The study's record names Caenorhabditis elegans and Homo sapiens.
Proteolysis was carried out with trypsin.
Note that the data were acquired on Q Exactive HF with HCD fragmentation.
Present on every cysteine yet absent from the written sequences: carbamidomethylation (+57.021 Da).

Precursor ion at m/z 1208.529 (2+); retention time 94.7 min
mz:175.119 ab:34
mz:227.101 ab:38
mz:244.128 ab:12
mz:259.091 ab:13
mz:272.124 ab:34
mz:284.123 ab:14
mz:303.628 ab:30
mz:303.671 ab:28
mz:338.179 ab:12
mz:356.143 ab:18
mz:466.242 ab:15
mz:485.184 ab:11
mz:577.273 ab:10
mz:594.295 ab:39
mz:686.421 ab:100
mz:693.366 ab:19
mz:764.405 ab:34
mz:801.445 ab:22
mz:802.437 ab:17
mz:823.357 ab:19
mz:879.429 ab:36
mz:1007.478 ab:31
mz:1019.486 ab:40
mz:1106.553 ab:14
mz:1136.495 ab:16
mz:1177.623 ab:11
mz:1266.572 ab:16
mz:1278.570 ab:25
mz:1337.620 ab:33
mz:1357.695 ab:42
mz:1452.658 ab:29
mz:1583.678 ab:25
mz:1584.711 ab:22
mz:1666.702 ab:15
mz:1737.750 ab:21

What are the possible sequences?
DGVLTEAM[Oxidation]MDACVQDAVQQYR
ID confidence: strong, 95%
Close rivals: DGVLTEAMM[Oxidation]DACVQDAVQQYR - very weak, 5%

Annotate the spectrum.
175.119 = y1+ | 244.128 = a3+ | 272.124 = b3+ | 338.179 = y2+ | 466.242 = y3+ | 577.273 = y4-NH3+ | 594.295 = y4+ | 693.366 = y5+ | 764.405 = y6+ | 879.429 = y7+ | 1007.478 = y8+ | 1106.553 = y9+ | 1266.572 = y10+ | 1337.620 = y11+ | 1452.658 = y12+ | 1583.678 = y13+ | 1737.750 = y15-CH4SO+

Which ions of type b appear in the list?
b3.